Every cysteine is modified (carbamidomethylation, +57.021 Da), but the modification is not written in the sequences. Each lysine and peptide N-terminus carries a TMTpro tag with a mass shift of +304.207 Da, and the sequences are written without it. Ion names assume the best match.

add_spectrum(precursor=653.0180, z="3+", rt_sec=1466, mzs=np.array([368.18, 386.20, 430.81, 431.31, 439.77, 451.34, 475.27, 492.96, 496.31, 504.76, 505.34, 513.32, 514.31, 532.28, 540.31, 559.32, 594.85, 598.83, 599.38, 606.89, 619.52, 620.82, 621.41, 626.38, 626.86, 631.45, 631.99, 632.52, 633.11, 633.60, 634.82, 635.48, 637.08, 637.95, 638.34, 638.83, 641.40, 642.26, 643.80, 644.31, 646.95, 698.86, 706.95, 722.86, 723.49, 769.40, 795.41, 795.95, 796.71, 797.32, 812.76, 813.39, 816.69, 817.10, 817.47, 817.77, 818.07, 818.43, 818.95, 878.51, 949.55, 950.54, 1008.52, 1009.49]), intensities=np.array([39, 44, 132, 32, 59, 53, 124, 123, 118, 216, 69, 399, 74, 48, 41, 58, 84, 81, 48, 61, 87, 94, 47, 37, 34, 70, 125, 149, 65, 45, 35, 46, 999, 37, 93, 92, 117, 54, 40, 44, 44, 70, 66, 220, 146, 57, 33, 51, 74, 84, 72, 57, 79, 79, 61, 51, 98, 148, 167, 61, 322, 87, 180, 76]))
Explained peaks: y5+ at 513.32, y6+ at 641.40, y7+ at 769.40, y10+ at 1008.52, y10++ at 504.76, y11++ at 540.31, y13++ at 619.52, b6+ at 878.51, b7+ at 949.55, b10++ at 594.85, b12++ at 722.86, y5+ isotope at 514.31, y6+ isotope at 642.26, b7+ isotope at 950.54, y10+ isotope at 1009.49
Ranking:
  QLSSSAAPAAQQPPGSR [probable, 90%]
Calculated mass: 1956.0349 Da
Mass error: -1.4 ppm
Intensity explained: 31%
Source protein: Two pore channel protein 1 (TPCN1, Q9ULQ1)
Protein's organism: Homo sapiens
Order taken from the database: Q1-S4, S5-A6, P8-A10, P13-R17

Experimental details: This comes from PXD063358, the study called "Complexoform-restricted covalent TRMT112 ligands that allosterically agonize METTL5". The sample under study is from Homo sapiens. Conditions of this sample: strain: Ramos; material: cells; extract: streptavidin enrichment of probe-labelled proteins (protein-directed ABPP); method: TMT multiplex, MS3, Orbitrap; multiplexed conditions: DMSO or competitors FWG-1A, FWG-1B, FWG-2A, FWG-2B (50 µM, 3 h) followed by alkyne probes FWG-3A, FWG-3B, FWG-4A, FWG-4B (10 µM, 1 h); fraction: 07. The peptides come from proteins digested with trypsin. Which fragmentation method? CID. Expect fragment mass errors of up to 0.5 m/z.